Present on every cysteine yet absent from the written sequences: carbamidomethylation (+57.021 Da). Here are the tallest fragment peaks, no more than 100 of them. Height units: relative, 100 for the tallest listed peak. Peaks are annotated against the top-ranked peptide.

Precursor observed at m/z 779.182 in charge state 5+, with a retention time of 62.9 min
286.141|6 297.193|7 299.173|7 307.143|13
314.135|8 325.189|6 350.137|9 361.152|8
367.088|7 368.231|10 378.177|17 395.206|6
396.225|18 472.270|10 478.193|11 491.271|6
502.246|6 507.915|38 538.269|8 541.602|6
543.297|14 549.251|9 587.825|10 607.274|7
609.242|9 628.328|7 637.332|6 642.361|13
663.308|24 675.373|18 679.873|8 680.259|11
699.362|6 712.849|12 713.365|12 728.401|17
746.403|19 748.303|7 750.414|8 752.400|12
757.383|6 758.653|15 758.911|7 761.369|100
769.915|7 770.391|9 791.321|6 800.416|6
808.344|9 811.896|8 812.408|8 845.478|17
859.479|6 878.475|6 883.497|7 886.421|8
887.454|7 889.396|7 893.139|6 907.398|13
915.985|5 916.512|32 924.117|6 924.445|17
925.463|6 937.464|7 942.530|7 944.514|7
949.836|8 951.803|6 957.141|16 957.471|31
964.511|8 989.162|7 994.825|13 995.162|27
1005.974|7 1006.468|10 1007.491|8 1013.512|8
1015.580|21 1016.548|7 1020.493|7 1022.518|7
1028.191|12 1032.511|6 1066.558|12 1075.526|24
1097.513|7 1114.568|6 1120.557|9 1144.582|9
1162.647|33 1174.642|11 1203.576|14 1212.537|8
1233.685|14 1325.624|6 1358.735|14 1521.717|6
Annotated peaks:
307.143	y2
378.177	y3
491.271	y4
628.328	y5
699.362	y6
800.416	y7
937.464	y8
1097.513	y9
549.251	y9++
1212.537	y10
1325.624	y11
663.308	y11++
712.849	y12++
1521.717	y13
761.369	y13++
507.915	y13+++
811.896	y14++
541.602	y14+++
478.193	b5
361.152	y3-NH3
915.985	b18-H2O++
299.173	internal AQV
350.137	internal SDF
Top candidate: GASDFTAQVIVLNHPGQISNGYTPVLDCHTAHIACK, 90%
Molecular formula: C169H263N49O53S2; Monoisotopic mass: 3890.8832 Da; Explained intensity: 28%; Species: Psylliodes chrysocephalus; Order not fixed by the main ion series: G1-F5, T6-Y22, C35-K36
Looks chimeric with: GGPLAFVAVAGEGTALK (2+, m/z 779.44): b4 325.189, b5 396.225, b6 543.297, b7 642.361, y7 675.373, y8 746.403, y9 845.478, y10 916.512, y11 1015.580, y12 1162.647, y13 1233.685

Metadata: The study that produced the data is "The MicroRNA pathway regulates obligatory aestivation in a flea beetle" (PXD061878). Species sampled: Psylliodes chrysocephalus. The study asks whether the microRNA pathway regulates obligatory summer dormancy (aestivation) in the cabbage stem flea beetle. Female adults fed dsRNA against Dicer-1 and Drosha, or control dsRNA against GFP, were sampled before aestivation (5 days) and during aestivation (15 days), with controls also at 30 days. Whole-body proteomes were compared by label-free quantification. The digestion used trypsin. MS2 spectra: HCD, acquired on Q Exactive.